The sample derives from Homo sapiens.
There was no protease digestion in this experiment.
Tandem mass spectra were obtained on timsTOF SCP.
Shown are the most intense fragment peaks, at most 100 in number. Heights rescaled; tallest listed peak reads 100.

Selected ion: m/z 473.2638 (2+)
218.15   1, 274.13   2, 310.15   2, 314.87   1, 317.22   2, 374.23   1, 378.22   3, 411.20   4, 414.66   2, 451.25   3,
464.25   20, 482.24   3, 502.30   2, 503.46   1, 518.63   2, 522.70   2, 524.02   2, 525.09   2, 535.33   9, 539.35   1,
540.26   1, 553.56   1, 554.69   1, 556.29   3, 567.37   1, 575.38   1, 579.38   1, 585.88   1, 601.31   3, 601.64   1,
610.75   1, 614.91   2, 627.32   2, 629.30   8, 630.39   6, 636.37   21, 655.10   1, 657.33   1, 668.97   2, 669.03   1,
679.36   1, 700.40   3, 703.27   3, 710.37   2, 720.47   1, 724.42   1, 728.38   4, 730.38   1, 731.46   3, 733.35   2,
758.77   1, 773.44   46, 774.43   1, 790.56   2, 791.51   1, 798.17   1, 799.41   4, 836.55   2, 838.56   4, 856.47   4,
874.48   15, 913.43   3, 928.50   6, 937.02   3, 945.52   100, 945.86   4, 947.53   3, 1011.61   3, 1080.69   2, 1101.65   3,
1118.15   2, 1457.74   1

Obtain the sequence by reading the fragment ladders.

At charge 2+, a precursor m/z of 473.2638 gives a neutral mass of 944.513 Da.

The y ions, taken from the C-terminus, build up from water plus a proton (19.018):
y2 218.15: +199.13 = tentatively A + K, order unknown
y3 317.22: +99.07 = V
y5 535.33: +218.11 = tentatively A + F, order unknown
y6 636.37: +101.04 = T
y7 773.44: +137.07 = H
y8 874.48: +101.04 = T
Gap between the last y ion and the whole peptide (MH+): 71.04 = A

b ladder from the N-terminus, baseline proton = 1.007:
b(n) 310.15: +309.14 = a gap of unknown composition
b(n) 411.20: +101.05 = T
b(n) 482.24: +71.04 = A
b(n) 629.30: +147.06 = F
b(n) 728.38: +99.08 = V
b(n) 799.41: +71.03 = A
From the final b ion to the full peptide (MH+, water subtracted): 128.10 = K

The match is the peptide ATHTAFVAK. Its calculated mass is 944.508 Da.

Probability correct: 99%
Assignments: 218.15 -> y2+ | 310.15 -> b3+ | 317.22 -> y3+ | 378.22 -> y7-H2O++ | 411.20 -> b4+ | 464.25 -> p-H2O++ | 482.24 -> b5+ | 535.33 -> y5+ | 601.31 -> a6+ | 629.30 -> b6+ | 636.37 -> y6+ | 710.37 -> b7-H2O+ | 728.38 -> b7+ | 773.44 -> y7+ | 774.43 -> y7+ iso1 | 799.41 -> b8+ | 856.47 -> y8-H2O+ | 874.48 -> y8+ | 945.52 -> p+